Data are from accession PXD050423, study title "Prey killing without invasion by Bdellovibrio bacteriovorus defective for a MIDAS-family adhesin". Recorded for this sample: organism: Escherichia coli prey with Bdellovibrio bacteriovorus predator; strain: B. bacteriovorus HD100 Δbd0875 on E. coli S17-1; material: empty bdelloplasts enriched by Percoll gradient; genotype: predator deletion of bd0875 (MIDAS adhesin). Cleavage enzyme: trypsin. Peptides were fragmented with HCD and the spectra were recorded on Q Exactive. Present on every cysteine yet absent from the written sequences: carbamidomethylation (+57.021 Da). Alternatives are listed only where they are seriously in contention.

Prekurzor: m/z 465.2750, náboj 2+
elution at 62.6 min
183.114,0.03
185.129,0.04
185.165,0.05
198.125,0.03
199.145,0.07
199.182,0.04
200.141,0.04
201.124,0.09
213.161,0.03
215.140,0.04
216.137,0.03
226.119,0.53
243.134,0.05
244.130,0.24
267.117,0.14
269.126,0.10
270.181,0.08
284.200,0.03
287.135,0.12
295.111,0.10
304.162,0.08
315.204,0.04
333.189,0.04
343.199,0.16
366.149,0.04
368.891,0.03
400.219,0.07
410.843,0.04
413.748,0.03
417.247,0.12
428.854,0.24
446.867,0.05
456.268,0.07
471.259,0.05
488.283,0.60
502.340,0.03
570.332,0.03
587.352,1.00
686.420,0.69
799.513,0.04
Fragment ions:
304.162 y2
417.247 y3
488.283 y4
587.352 y5
686.420 y6
244.130 b2
343.199 b3
287.135 y2-NH3
400.219 y3-NH3
471.259 y4-NH3
226.119 b2-H2O
216.137 a2
315.204 a3
456.268 precursor-H2O(2+)
185.129 internal AI
185.165 internal IV-CO
199.145 internal VV
213.161 internal IV
215.140 internal IE-CO
243.134 internal IE
270.181 internal VVA
284.200 internal VAI
Best hit: (+43.01)-SIVVAIER (90%)
Formula: C40H72N12O13
Calculated mass: 928.5342 Da
Precursor mass error: +1.4 ppm
Bond coverage: 5 of 7
Observed mass: 928.535 Da